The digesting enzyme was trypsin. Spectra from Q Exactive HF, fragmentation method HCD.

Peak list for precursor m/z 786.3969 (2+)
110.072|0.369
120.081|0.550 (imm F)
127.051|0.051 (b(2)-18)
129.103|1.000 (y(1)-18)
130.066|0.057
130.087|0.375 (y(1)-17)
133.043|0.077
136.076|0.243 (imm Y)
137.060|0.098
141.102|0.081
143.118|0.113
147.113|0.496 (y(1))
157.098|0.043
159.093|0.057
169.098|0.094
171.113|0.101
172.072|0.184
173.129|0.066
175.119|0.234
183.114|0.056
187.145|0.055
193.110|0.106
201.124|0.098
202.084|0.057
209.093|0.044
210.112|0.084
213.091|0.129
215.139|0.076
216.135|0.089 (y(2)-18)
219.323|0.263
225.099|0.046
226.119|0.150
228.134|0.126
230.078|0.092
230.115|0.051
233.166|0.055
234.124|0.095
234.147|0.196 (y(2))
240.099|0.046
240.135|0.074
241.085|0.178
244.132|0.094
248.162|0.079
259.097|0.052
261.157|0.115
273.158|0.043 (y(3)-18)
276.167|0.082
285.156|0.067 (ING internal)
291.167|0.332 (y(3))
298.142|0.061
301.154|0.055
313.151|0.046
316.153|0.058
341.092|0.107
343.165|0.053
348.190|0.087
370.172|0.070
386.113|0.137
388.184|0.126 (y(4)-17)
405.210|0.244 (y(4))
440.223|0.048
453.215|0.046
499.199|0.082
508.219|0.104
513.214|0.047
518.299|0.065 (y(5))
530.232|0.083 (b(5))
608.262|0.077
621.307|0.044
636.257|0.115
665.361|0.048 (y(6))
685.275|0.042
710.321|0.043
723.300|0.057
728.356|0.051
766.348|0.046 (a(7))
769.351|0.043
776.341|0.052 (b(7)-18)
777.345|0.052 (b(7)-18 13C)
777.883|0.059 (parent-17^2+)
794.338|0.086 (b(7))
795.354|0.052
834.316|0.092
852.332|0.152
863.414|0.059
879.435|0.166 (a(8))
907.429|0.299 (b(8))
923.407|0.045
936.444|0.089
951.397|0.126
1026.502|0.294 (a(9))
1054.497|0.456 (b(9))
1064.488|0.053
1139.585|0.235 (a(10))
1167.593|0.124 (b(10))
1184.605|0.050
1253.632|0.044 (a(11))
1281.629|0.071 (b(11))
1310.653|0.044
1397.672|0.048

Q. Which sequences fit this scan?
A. SGNDRYTLFINGSK (0.99)